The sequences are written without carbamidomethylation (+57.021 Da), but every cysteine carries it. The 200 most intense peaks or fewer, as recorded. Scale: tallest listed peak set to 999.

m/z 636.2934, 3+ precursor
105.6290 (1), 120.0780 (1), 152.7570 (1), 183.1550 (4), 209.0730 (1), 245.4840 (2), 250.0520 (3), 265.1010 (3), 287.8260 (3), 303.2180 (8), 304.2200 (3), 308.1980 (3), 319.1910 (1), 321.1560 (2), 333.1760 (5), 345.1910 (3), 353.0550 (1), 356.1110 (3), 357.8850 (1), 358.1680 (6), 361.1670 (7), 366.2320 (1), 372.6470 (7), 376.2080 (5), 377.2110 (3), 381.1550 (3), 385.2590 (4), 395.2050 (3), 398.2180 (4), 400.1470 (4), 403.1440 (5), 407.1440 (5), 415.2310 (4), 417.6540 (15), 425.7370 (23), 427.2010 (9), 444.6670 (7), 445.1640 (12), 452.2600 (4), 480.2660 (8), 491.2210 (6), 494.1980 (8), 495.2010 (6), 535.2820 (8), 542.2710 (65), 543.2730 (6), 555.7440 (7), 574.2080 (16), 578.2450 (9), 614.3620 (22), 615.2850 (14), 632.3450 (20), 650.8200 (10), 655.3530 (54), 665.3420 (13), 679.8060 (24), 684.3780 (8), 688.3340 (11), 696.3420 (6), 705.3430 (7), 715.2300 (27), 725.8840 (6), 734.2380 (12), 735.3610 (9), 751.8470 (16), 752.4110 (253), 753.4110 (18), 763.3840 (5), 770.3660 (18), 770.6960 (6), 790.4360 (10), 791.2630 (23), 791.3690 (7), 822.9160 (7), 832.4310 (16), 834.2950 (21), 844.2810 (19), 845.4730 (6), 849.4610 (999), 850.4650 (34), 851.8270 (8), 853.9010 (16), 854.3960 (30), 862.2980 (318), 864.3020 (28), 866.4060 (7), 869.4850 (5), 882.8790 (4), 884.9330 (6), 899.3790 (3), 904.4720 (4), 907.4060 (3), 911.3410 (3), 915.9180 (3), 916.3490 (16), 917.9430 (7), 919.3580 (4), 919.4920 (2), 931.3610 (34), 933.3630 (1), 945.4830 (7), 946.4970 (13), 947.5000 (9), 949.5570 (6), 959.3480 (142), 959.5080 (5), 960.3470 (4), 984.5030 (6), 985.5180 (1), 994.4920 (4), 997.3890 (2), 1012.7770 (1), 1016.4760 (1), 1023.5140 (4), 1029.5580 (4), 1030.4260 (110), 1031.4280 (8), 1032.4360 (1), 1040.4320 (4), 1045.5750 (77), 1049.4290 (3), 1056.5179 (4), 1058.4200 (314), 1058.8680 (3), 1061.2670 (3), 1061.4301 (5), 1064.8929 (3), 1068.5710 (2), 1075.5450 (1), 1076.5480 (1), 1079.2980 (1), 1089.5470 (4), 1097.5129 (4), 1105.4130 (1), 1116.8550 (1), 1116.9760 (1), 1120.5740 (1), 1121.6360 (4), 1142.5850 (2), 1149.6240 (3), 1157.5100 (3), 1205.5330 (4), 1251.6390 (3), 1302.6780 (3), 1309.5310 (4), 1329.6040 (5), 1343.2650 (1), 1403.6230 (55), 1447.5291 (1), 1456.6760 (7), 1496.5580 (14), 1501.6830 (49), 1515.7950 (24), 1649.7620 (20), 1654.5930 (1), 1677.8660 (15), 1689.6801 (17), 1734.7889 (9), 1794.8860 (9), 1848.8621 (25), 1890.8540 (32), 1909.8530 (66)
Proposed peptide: FCHECGAPVPPIFGYR
Assignment confidence: 99%
Chemical formula: C87H123N23O22S2
Monoisotopic mass: 1905.8654 Da
Mass error: -3.7 ppm
Intensity explained: 69%
Bonds covered: 11 of 15
Organism: Mus musculus
Precursor neutral mass: 1905.858 Da
Residues the ladder does not order: F1-H3, G14-R16
Annotated peaks:
395.2050 y(3)
542.2710 y(4)
655.3530 y(5)
752.4110 y(6)
849.4610 y(7)
1045.5750 y(9)
445.1640 b(3)
574.2080 b(4)
734.2380 b(5)
791.2630 b(6)
862.2980 b(7)
959.3480 b(8)
1058.4200 b(9)
578.2450 b(10)++
321.1560 y(2)-NH3
832.4310 y(7)-NH3
844.2810 b(7)-H2O
1030.4260 a(9)
308.1980 int. PPI
415.2310 int. PIFG
120.0780 F immonium
543.2730 y(4) M+1
753.4110 y(6) M+1
850.4650 y(7) M+1
960.3470 b(8) M+1
1031.4280 a(9) M+1
1032.4360 a(9) M+2

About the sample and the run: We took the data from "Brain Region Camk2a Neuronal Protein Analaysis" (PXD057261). Sampled organism(s): Mus musculus. Sample details: extract: BONCAT-labelled protein enrichment (DBCO beads). Digestion enzyme: trypsin. The instrument in this experiment was timsTOF Pro.